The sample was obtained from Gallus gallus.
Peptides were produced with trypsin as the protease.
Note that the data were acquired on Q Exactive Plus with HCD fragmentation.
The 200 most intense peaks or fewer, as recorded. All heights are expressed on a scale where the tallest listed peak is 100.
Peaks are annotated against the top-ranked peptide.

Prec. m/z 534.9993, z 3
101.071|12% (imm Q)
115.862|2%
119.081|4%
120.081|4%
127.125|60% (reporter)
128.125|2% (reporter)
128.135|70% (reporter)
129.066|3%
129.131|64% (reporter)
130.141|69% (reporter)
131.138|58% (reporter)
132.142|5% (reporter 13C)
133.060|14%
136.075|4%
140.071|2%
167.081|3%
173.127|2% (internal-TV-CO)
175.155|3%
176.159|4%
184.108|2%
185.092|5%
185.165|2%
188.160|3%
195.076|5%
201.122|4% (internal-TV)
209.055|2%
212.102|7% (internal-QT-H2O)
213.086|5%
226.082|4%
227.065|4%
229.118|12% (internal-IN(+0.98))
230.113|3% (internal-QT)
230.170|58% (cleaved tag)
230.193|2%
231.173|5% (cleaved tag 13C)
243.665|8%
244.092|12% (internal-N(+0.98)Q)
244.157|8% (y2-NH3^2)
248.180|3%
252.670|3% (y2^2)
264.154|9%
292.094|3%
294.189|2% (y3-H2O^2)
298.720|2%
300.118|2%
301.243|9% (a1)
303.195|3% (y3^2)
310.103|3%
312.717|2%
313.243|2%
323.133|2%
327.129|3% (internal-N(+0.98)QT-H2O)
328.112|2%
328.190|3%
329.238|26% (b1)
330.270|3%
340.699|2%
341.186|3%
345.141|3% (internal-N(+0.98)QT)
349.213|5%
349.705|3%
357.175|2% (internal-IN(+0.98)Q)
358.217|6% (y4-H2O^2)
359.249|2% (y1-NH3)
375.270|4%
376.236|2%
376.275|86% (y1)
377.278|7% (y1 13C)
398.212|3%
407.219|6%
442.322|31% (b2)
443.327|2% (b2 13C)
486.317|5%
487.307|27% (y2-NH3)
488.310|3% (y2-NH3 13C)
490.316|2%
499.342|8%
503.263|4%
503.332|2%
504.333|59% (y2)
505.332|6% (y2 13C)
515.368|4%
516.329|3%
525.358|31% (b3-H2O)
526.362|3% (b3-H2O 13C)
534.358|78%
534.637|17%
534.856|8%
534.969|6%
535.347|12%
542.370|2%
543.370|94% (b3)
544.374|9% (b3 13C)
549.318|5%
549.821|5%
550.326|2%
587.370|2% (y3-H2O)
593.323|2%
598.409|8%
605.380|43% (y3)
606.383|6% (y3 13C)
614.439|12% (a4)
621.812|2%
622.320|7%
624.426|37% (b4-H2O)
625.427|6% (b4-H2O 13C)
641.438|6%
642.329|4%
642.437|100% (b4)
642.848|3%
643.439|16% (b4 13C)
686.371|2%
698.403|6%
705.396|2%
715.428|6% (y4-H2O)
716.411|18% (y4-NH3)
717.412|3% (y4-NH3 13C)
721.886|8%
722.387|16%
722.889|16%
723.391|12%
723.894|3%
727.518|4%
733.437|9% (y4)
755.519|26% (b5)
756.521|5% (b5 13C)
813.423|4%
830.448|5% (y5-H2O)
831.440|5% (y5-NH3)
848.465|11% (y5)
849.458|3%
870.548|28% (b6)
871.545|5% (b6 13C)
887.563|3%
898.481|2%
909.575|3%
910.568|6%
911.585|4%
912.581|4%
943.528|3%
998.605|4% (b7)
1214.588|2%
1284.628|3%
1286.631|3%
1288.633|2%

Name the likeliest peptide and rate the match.
(+229.16)-VLTVIN(+0.98)QTQK(+229.16)
Confidence in the match: 0.99
Close rivals: -

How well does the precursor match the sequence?
Error in ppm: +0.2 (calculated m/z 534.9992).

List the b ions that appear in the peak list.
b1, b2, b3, b4, b5, b6 and b7.

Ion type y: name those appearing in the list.
y1, y2, y3, y4 and y5.